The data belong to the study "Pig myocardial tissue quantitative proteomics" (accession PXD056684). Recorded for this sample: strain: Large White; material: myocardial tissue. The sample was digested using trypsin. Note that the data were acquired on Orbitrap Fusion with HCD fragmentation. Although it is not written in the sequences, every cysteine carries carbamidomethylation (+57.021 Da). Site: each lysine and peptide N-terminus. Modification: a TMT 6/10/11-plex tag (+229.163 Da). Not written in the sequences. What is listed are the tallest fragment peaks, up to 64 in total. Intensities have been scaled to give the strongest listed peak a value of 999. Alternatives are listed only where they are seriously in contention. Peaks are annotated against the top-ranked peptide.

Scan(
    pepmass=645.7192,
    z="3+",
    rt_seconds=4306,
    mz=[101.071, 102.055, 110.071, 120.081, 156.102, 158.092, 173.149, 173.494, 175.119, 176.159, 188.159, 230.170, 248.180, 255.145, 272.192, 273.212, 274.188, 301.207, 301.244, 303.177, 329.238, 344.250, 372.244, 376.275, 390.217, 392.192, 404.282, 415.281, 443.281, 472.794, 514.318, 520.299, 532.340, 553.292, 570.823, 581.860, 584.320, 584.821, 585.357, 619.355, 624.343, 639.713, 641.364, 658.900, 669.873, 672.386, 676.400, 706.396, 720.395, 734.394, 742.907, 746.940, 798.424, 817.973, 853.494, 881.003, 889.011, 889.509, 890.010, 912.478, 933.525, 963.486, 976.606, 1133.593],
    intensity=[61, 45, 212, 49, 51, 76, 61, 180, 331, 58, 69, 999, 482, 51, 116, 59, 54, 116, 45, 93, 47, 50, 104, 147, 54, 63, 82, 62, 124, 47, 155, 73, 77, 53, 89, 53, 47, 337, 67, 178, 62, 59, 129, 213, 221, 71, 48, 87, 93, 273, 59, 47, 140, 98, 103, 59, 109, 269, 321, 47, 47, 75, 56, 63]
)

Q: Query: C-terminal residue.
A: R (arginine).

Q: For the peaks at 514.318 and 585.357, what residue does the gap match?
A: Gap of 71.039 observed, consistent with residue mass 71.037 for alanine (A).

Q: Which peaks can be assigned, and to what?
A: 175.119 is y1+ +R; 619.355 is y5+; 976.606 is y6+ +K; 581.860 is y8++ +SV; 746.940 is y12++; 817.973 is y14++ +AA; 301.207 is b1+ +A; 372.244 is b2+ +A; 443.281 is b3+ +A; 514.318 is b4+ +A; 585.357 is b5+ +A; 672.386 is b6+ +S; 658.900 is b10++; 158.092 is y1-NH3+; 392.192 is y3-NH3+; 273.212 is a1+; 344.250 is a2+; 415.281 is a3+; 639.713 is p-H2O+++; 120.081 is immonium F; 230.170 is tag ion

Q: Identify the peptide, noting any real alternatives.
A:
1) AAAAASTSVKPIFSR	almost certain

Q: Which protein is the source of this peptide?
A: NADH dehydrogenase [ubiquinone] 1 alpha subcomplex subunit 6 (A0A8D1W6V0), residues 35 to 49; it is shared, with other genes numbering 5.